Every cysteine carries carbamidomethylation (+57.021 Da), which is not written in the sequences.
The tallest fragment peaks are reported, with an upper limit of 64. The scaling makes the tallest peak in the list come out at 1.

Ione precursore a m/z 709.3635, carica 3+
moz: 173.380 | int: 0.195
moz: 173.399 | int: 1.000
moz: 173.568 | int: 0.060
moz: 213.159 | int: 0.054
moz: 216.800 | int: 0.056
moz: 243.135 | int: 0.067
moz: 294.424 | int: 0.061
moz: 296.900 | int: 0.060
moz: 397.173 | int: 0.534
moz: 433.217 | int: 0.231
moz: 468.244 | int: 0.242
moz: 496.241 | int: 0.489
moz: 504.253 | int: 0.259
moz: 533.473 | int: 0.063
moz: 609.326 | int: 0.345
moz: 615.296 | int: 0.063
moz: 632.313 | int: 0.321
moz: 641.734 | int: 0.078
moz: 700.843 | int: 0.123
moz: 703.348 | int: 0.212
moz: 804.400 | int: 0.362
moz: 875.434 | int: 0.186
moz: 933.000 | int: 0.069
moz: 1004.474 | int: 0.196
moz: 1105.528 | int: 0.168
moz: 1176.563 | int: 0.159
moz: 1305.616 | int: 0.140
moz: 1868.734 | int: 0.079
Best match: [-17.0265]-QGLDVIVIEATEATAQAGSNR
Estimated confidence: 0.99
Runners-up: n/a
Modified residues: cyclisation to pyroglutamate on the N-terminus
Molecular formula: C89H148N26O34
Share of listed intensity explained: 70%
Bonds covered: 13 of 20
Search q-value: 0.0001
Protein match: 3-hydroxybutyryl-CoA dehydrogenase (fadB21, A0A0D8FYK9)
Protein's organism: Ferrimicrobium acidiphilum
Neutral mass: 2125.069 Da
Peak labels:
internal VI 213.159
internal IE 243.135
b4 397.173
y4 433.217
a5 468.244
b5 496.241
y5 504.253
b6 609.326
y6 632.313
y14-H2O(2+) 700.843
y7 703.348
y8 804.400
y9 875.434
y10 1004.474
y11 1105.528
y12 1176.563
y13 1305.616

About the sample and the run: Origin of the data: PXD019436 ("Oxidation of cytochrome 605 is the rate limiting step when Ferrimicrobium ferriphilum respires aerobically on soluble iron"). Taxonomy: Ferrimicrobium acidiphilum DSM 19497. Sample conditions: run type: fraction series; strain: DSM 19497; material: cells; fraction: basic reverse phase fraction 10. Enzyme used for proteolysis: trypsin. These are HCD spectra acquired on Orbitrap Fusion.